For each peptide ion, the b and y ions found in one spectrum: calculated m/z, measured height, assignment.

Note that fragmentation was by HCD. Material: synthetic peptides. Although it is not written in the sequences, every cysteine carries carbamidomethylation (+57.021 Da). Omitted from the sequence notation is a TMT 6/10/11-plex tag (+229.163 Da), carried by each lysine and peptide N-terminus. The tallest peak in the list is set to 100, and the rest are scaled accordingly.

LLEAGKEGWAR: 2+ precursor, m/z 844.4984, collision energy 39
175.119	52	y1
246.156	10	y2
343.254	100	b1
432.235	6	y3
456.338	34	b2
489.257	63	y4
535.852	3	b6++
552.312	5	y8++
585.381	48	b3
600.374	5	b7++
618.299	7	y5
628.884	3	b8++
656.418	14	b4
673.375	3	y10++
713.440	12	b5
721.924	2	b9++
757.443	3	b10++
975.557	3	y6
1032.579	11	y7
1070.697	4	b6
1103.616	30	y8
1232.658	13	y9
1345.743	20	y10
1442.841	3	b9

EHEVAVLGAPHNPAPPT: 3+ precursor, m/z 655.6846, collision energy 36
120.066	2	y1
217.118	50	y2
248.639	2	b2++
313.161	23	b3++
314.171	100	y3
359.213	4	b1
362.695	31	b4++
398.214	68	b5++
447.748	17	b6++
482.261	1	y5
496.272	7	b2
504.290	4	b7++
532.801	15	b8++
568.319	7	b9++
596.304	1	y6
616.845	1	b10++
625.314	13	b3
685.375	13	b11++
724.383	8	b4
742.396	33	b12++
790.923	9	b13++
795.420	15	b5
803.920	2	y16++
826.441	16	b14++
830.416	3	y8
894.488	11	b6
958.474	3	y10
1007.572	5	b7
1064.594	6	b8
1135.631	16	b9

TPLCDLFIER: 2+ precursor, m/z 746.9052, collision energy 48
175.119	100	y1
304.162	16	y2
331.218	62	b1
417.246	9	y3
428.271	3	b2
541.355	18	b3
564.314	10	y4
677.398	46	y5
701.385	4	b4
792.425	5	y6
816.412	50	b5
929.496	7	b6
952.456	4	y7
1065.540	2	y8
1076.565	1	b7
1162.593	5	y9

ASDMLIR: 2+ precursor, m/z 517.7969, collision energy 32
175.119	85	y1
288.203	6	y2
301.207	10	b1
388.239	4	b2
401.287	2	y3
503.266	100	b3
532.328	99	y4
634.307	55	b4
647.354	2	y5
734.387	14	y6
747.391	100	b5
860.475	39	b6

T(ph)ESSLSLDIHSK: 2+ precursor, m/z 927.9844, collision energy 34
376.276	43	y1
411.184	24	b1
463.308	88	y2
471.285	3	y6++
514.801	2	y7++
540.227	9	b2
600.367	86	y3
627.259	4	b3
713.451	100	y4
827.375	2	b5
828.478	28	y5
941.562	15	y6
1028.594	31	y7
1141.678	10	y8
1142.518	17	b8
1228.710	9	y9
1255.602	5	b9
1315.742	13	y10
1392.661	2	b10
1444.785	13	y11

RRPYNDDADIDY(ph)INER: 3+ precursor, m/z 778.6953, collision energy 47
175.119	100	y1
193.639	2	b1++
271.690	5	b2++
304.162	25	y2
320.216	2	b3++
386.271	16	b1
401.748	12	b4++
418.204	21	y3
458.769	21	b5++
516.283	53	b6++
531.289	14	y4
542.372	5	b2
573.796	44	b7++
609.315	10	b8++
666.828	52	b9++
723.370	4	b10++
774.318	25	y5
780.884	26	b11++
889.345	9	y6
1002.429	8	y7
1117.456	3	y8
1188.493	3	y9

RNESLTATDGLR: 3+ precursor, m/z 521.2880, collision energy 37
175.119	46	y1
193.639	4	b1++
250.661	5	b2++
288.203	2	y2
315.182	30	b3++
345.224	100	y3
358.698	27	b4++
415.240	12	b5++
460.251	13	y4
465.764	25	b6++
501.283	18	b7++
551.806	10	b8++
561.299	29	y5
609.320	75	b9++
632.336	32	y6
637.831	40	b10++
694.373	7	b11++
716.389	7	b4
733.384	43	y7
829.473	5	b5
846.468	8	y8
930.521	4	b6
933.500	13	y9
1001.558	3	b7
1176.585	2	y11
1274.654	4	b10

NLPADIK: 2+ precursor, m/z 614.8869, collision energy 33
344.213	66	b1
376.276	26	y1
386.742	3	y5++
443.284	2	y6++
457.297	90	b2
489.360	89	y2
604.387	10	y3
625.387	6	b4
675.424	7	y4
740.414	62	b5
772.477	100	y5
853.498	7	b6
885.561	13	y6

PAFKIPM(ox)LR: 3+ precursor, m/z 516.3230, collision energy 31
175.119	47	y1
288.203	5	y2
398.260	6	b2
451.797	35	b4++
501.820	5	y6++
508.339	100	b5++
532.291	9	y4
545.328	5	b3
556.865	1	b6++
575.354	6	y7++
610.873	5	y8++
630.383	32	b7++
645.375	5	y5
686.925	23	b8++
1002.633	1	y6
1220.739	1	y8

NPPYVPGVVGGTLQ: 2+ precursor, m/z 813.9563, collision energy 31
147.076	25	y1
260.160	22	y2
344.213	20	b1
361.208	2	y3
418.230	2	y4
441.266	4	b2
475.251	5	y5
574.320	4	y6
673.388	3	y7
701.382	21	b4
800.450	100	b5
827.462	11	y9
954.525	11	b7
1053.593	21	b8
1152.661	12	b9
1209.683	3	b10
1266.704	3	b11
1283.699	1	y13
1367.752	3	b12

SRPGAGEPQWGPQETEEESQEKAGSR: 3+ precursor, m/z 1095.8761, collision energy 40
175.119	39	y1
262.151	10	y2
317.202	12	b1
319.172	18	y3
374.237	21	y5++
378.222	7	b6++
390.210	24	y4
442.743	44	b7++
473.303	41	b2
491.269	35	b8++
502.788	8	y7++
546.304	22	y8++
555.299	59	b9++
610.825	27	y9++
648.338	18	b10++
675.347	15	y10++
676.849	41	b11++
698.415	7	b5
725.375	11	b12++
747.467	33	y5
755.436	14	b6
789.405	11	b13++
790.392	22	y12++
854.913	9	y13++
876.510	12	y6
884.479	100	b7
967.469	29	y15++
981.531	14	b8
995.979	11	y16++
1004.569	15	y7
1091.601	33	y8
1109.590	63	b9
1201.575	10	y19++
1220.643	22	y9
1349.686	15	y10
1352.691	18	b11
1478.728	9	y11
1579.776	12	y12

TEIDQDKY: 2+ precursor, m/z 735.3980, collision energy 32
331.218	18	b1
460.260	44	b2
539.339	100	y2
573.345	19	b3
644.861	27	b7++
654.366	29	y3
688.371	88	b4
782.425	61	y4
816.430	13	b5
897.452	28	y5
931.457	86	b6
1010.536	20	y6
1139.578	17	y7

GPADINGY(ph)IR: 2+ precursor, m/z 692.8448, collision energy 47
175.119	64	y1
287.192	35	b1
288.203	12	y2
384.244	4	b2
455.282	15	b3
531.233	3	y3
570.308	100	b4
588.254	10	y4
683.393	14	b5
702.297	7	y5
797.435	9	b6
815.381	28	y6
854.457	13	b7
930.408	3	y7
1001.445	3	y8
1098.498	3	y9
1210.571	3	b9

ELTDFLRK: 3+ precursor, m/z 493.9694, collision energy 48
266.692	4	y2++
323.234	3	y3++
359.213	100	b1
376.276	77	y1
396.768	48	y4++
454.282	6	y5++
472.297	42	b2
504.806	2	y6++
532.377	2	y2
552.816	2	b7++
561.348	4	y7++
573.345	18	b3
688.371	100	b4
792.529	2	y4
835.440	10	b5
907.556	1	y5
948.524	4	b6
1008.604	1	y6